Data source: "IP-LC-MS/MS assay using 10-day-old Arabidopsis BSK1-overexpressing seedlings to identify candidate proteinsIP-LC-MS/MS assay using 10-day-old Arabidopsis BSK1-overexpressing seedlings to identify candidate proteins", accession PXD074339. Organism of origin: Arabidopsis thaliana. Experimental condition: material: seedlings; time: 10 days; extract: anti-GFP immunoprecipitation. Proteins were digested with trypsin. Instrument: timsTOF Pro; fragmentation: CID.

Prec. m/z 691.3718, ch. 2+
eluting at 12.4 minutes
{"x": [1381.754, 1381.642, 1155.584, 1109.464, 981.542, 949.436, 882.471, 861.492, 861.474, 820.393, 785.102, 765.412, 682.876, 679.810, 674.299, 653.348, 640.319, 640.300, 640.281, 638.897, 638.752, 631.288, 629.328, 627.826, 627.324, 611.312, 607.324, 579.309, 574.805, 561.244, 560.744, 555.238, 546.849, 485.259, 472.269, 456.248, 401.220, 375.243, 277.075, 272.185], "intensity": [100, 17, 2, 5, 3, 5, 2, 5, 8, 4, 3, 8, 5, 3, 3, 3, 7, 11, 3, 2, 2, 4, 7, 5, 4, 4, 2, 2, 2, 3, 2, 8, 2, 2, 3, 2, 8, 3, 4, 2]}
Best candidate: KVFNQQHVEPR (90%)
PTMs: none
Chemical formula: C61H96N20O17
Calculated mass: 1380.7262 Da
Precursor mass error: +2.0 ppm
Order not shown by the fragments: K1-F3, N4-Q5, Q6-H7, E9-R11
Interpreted peaks:
mz,ion
375.243,b3
401.220,y3
765.412,y6
882.471,b7
981.542,b8
1381.754,p